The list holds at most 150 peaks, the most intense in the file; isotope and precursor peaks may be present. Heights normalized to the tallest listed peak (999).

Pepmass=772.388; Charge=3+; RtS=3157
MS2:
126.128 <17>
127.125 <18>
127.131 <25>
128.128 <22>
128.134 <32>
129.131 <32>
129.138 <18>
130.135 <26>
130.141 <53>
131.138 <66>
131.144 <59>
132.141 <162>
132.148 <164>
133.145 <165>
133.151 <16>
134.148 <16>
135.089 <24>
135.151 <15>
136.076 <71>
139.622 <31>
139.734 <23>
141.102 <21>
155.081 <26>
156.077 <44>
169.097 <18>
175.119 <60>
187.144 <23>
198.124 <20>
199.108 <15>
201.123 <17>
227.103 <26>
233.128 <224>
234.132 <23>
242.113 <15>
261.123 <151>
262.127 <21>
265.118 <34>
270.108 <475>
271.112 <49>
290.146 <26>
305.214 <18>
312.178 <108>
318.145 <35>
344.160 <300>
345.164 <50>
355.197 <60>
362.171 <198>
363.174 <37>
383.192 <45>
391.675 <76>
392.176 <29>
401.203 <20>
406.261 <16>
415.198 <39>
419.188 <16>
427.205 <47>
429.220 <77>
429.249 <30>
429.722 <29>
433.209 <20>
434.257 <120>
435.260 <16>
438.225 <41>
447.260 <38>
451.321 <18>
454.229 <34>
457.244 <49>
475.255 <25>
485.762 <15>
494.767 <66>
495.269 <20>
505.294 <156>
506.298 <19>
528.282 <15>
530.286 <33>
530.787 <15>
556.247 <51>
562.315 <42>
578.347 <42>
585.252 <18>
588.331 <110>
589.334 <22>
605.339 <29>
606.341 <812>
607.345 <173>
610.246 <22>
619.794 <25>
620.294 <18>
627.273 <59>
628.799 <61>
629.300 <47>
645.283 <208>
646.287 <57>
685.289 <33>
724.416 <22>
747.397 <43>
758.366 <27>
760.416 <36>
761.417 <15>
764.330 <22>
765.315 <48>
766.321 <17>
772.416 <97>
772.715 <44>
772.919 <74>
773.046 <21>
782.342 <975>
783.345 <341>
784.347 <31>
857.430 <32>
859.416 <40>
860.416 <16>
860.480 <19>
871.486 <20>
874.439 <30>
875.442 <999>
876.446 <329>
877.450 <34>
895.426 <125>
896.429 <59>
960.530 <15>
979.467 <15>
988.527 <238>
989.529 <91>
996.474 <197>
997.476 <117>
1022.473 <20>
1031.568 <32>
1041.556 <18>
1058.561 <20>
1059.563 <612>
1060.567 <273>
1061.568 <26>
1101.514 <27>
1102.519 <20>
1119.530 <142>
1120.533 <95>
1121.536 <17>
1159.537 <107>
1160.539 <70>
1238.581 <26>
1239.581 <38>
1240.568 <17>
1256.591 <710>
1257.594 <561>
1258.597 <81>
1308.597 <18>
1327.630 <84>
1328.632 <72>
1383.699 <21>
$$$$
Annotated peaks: b6 = 875.442; y6 = 782.342; b3 = 606.341; y10 = 1256.591; b8 = 1059.563; y10 13C = 1257.594; int. PGD = 270.108; y6 13C = 783.345; b6 13C = 876.446; int. PYT-H2O = 344.160; b8 13C = 1060.567; b7 = 988.527; int. PY-CO = 233.128; int. PYT = 362.171; y8 = 996.474; b3 13C = 607.345; tag reporter = 133.145; tag reporter = 132.148; tag reporter = 132.141; b2 = 505.294; int. PY = 261.123; y7 = 895.426; b1 = 434.257; y8 13C = 997.476; b3-H2O = 588.331; y2 = 312.178; y9 = 1159.537; b7 13C = 989.529; y11 = 1327.630; y10 13C2 = 1258.597; y6 2+ = 391.675; y11 13C = 1328.632; immonium Y = 136.076; y9 13C = 1160.539; tag reporter = 131.138; y10 2+ = 628.799; tag reporter = 131.144; int. PEEDR = 627.273; y7 13C = 896.429; tag reporter = 130.141; y4 = 556.247; int. PYT-H2O 13C = 345.164; int. PGD 13C = 271.112; y6-NH3 = 765.315; y3 = 427.205; y10 2+ 13C = 629.300; int. PGDI = 383.192; y1 = 156.077; a3 = 578.347; y10-H2O 13C = 1239.581; int. PYT 13C = 363.174; b5 = 760.416; b6 13C2 = 877.450; int. YT = 265.118; int. PGDIA = 454.229; y5 = 685.289; b6-H2O = 857.430; tag reporter = 129.131; a8 = 1031.568; tag reporter = 128.134; y6 13C2 = 784.347; y6 2+ 13C = 392.176; int. PE = 227.103; y10-H2O = 1238.581; tag reporter = 130.135; b8 13C2 = 1061.568; int. PG = 155.081; int. PYTI = 475.255; y10-H2O 2+ = 619.794; tag reporter = 127.131; int. PY-CO 13C = 234.132; y6-H2O = 764.330; tag reporter = 128.128; b3-H2O 13C = 589.334; int. PY 13C = 262.127; int. AP-CO = 141.102; int. APYT = 433.209; b2 13C = 506.298; cleaved tag = 305.214; int. AP = 169.097; tag reporter = 129.138; tag reporter = 127.125; y10-H2O 2+ 13C = 620.294; b8-H2O = 1041.556; tag reporter = 126.128; y6-NH3 13C = 766.321; b1 13C = 435.260; tag reporter = 133.151; a1 = 406.261; tag reporter = 134.148; int. TP = 199.108; tag reporter = 135.151; b5 13C = 761.417; a7 = 960.530
Sequence: [+304.2071]-EATPGDIAPYTIPEEDRH - confident
Elemental formula: C95[13C]7H156N24[15N]2O35
Monoisotopic mass: 2314.1402 Da
Share of listed intensity explained: 84%
Bonds covered: 16 of 17
Species: Mus musculus
Termini: one end was not made by the enzyme
Stretches of unproven order: P4-G5

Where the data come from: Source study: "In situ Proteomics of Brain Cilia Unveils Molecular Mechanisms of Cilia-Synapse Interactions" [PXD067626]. Sample origin: Mus musculus. The sample: extract: streptavidin-enriched biotinylated proteins; fraction: fraction 3. Cleaved with trypsin. Fragmentation method: HCD.